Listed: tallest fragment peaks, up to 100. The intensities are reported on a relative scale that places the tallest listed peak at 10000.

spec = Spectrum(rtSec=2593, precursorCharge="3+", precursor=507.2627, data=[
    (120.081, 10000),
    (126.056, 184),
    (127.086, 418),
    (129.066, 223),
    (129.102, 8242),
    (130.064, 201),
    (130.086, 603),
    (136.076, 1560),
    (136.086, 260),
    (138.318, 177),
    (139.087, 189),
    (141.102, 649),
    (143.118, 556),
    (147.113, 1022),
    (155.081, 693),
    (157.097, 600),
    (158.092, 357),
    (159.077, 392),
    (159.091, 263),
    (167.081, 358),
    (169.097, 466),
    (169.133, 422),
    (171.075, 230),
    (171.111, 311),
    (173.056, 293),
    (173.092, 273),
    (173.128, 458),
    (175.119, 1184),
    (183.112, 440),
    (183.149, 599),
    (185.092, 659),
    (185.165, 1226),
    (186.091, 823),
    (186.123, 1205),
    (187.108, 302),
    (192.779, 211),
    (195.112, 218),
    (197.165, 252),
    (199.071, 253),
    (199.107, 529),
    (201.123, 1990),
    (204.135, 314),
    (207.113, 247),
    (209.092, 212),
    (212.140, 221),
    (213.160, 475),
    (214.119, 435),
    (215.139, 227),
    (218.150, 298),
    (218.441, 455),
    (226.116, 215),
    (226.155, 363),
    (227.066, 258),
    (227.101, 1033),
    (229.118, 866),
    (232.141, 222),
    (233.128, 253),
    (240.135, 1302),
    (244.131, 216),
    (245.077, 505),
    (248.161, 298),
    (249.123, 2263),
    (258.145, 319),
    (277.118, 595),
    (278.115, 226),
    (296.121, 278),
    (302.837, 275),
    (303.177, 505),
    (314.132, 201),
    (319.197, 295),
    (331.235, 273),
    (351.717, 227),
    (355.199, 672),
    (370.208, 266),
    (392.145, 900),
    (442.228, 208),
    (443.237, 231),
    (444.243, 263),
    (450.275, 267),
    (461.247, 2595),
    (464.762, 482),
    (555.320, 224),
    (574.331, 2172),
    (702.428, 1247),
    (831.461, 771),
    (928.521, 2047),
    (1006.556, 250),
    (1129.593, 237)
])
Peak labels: {"175.119": "y(1)+ +R", "232.141": "y(2)+ +G", "303.177": "y(3)+ +A", "461.247": "y(5)+ +GT", "574.331": "y(6)+ +L", "702.428": "y(7)+ +K", "351.717": "y(7)++", "831.461": "y(8)+ +E", "928.521": "y(9)+ +P", "464.762": "y(9)++", "277.118": "b(2)+ +FE", "392.145": "b(3)+ +D", "158.092": "y(1)-NH3+", "443.237": "y(5)-H2O+", "249.123": "a(2)+", "314.132": "internal-SPE", "355.199": "internal-PEK", "442.228": "internal-SPEK", "120.081": "imm. F"}
Matches:
1. FEDLSPEKLGTAGR | very strong
Modified residues: none | Precursor error: -1.0 ppm | Matched intensity: 41% | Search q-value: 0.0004 | Neutral mass: 1518.766 Da

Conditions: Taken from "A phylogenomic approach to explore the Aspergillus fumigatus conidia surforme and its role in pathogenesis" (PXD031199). Sample conditions: material: conidial surface peptides (trypsin shaving); medium: potato dextrose agar. The digest was prepared with trypsin. These spectra were measured on Q Exactive HF.